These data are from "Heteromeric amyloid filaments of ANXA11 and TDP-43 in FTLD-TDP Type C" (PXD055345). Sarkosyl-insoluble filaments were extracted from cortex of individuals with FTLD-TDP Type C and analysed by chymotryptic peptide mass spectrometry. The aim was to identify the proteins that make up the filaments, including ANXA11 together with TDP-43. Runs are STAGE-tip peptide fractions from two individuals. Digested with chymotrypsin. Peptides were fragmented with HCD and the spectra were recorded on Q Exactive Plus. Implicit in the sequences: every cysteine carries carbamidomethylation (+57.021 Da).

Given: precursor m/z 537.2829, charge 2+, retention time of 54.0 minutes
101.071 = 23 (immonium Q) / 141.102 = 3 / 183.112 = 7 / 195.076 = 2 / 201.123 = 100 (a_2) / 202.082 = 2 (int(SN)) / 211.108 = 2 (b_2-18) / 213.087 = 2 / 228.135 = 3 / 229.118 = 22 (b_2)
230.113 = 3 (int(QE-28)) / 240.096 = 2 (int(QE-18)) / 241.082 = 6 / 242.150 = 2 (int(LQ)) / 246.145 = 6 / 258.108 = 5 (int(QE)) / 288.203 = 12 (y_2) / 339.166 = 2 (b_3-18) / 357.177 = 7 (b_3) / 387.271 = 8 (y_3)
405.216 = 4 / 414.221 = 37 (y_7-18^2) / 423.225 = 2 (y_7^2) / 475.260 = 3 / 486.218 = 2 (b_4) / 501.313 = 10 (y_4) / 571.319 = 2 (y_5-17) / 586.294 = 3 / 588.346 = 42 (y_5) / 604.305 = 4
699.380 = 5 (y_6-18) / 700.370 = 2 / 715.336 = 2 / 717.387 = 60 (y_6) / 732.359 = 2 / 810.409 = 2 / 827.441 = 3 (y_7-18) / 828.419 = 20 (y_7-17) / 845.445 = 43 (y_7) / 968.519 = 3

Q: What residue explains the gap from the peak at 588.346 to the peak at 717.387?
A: A gap of 129.041 fits glutamate (E), residue mass 129.043.

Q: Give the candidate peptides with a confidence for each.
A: {"DLQESNVRL": "confident, 99%"}

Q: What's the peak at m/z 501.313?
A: m/z 501.313 corresponds to y_4, i.e. the last 4 residues (NVRL), charge 1+.

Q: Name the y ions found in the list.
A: y2, y3, y4, y5, y6 and y7.